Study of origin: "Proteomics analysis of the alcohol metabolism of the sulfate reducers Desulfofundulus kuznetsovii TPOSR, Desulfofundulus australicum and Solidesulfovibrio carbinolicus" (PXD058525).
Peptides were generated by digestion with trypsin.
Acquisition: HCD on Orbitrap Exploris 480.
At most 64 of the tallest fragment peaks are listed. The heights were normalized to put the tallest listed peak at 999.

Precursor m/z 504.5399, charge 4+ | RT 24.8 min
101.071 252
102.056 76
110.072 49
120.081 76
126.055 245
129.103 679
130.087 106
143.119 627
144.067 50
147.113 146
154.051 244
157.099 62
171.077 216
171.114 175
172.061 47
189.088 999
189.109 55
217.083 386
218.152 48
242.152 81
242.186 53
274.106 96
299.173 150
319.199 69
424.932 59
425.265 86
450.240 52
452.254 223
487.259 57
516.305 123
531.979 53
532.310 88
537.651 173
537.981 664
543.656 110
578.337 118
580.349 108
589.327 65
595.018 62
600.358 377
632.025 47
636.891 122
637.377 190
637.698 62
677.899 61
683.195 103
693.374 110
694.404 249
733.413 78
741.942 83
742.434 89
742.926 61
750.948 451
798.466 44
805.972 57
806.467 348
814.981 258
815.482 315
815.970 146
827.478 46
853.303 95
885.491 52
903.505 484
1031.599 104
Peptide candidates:
1. SEGLQLDLKKPLDKMTAK, probability 99%
Modified residues: none
Chemical formula: C88H155N23O28S
Theoretical neutral mass: 2014.1133 Da
Share of listed intensity explained: 72%
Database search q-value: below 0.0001
Peak annotations:
101.071 imm Q
102.056 imm E
129.103 y1-H2O
130.087 y1-NH3
143.119 internal GL-CO
147.113 y1
171.114 internal GL
189.088 a2
217.083 b2
218.152 y2
242.152 internal LQ
242.186 internal LK
274.106 b3
299.173 internal GLQ
319.199 y3
424.932 y11^3
425.265 y11^3 iso1
450.240 y4
452.254 y8^2
516.305 y9^2
543.656 y14^3
578.337 y5
580.349 y10^2
600.358 y16^3
636.891 y11^2
693.374 y6
694.404 y12^2
741.942 y13-H2O^2
742.434 y13-NH3^2
750.948 y13^2
805.972 y14-H2O^2
806.467 y14-NH3^2
814.981 y14^2
815.482 y14^2 iso1
885.491 y8-H2O
903.505 y8
1031.599 y9